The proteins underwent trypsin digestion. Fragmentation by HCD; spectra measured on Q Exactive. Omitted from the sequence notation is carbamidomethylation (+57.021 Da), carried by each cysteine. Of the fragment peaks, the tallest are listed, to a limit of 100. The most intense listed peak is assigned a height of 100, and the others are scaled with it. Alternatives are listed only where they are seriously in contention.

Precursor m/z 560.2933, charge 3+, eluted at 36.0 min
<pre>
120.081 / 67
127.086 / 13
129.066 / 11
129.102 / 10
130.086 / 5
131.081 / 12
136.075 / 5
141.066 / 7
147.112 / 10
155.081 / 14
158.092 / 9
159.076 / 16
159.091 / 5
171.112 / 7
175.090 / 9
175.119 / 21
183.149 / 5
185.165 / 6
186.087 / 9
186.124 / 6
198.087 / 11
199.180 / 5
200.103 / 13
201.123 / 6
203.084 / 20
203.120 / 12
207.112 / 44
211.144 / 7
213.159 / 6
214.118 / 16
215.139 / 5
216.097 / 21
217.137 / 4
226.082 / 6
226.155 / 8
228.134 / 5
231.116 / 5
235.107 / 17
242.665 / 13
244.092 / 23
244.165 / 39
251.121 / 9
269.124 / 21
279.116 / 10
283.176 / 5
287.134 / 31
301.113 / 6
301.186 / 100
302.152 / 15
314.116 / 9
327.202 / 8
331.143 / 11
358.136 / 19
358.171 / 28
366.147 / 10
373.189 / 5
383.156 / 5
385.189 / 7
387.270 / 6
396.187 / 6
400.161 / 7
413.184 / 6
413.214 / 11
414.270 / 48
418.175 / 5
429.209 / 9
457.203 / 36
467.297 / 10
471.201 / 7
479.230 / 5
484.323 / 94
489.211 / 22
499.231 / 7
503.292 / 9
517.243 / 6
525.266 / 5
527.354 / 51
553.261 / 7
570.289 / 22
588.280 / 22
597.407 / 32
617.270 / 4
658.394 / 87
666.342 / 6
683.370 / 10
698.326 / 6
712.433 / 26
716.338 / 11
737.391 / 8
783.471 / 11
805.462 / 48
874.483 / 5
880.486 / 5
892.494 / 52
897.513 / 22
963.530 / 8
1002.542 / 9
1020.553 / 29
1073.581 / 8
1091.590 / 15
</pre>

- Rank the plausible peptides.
  ASQAMVAGASFMLLGPK
Conf.: 0.99

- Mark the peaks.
  - imm. F, 120.081
- int(GP-CO), 127.086
- int(AG), 129.066
- y1-H2O, 129.102
- y1-NH3, 130.086
- a2, 131.081
- b2-H2O, 141.066
- y1, 147.112
- int(GP), 155.081
- b2, 159.076
- int(VA), 171.112
- int(AM-CO), 175.090
- int(SQ-H2O), 198.087
- int(QA), 200.103
- int(AM), 203.084
- int(MV-CO), 203.120
- int(SF-CO), 207.112
- int(SQ), 216.097
- y2-H2O, 226.155
- int(VAG), 228.134
- int(MV), 231.116
- int(SF), 235.107
- y2, 244.165
- int(FM-CO), 251.121
- b3-H2O, 269.124
- int(FM), 279.116
- y3-H2O, 283.176
- b3, 287.134
- y3, 301.186
- int(AMV), 302.152
- int(QAM), 331.143
- b4, 358.171
- int(SFM), 366.147
- int(AMVA), 373.189
- y4, 414.270
- int(SQAM), 418.175
- b5-H2O, 471.201
- int(SFML), 479.230
- b5, 489.211
- y5, 527.354
- b6, 588.280
- y6, 658.394
- b8-H2O, 698.326
- b8, 716.338
- y7, 805.462
- y8-H2O, 874.483
- y8, 892.494
- y9, 963.530
- y10-H2O, 1002.542
- y10, 1020.553
- y11-H2O, 1073.581
- y11, 1091.590
Likely also present: NENVIIVNADIPLVR (3+), giving y1 175.119, b2 244.092, b3 358.136, y3 387.270, b4 457.203, y4 484.323, b5 570.289, y5 597.407, b6 683.370, y6 712.433, y7 783.471, y8 897.513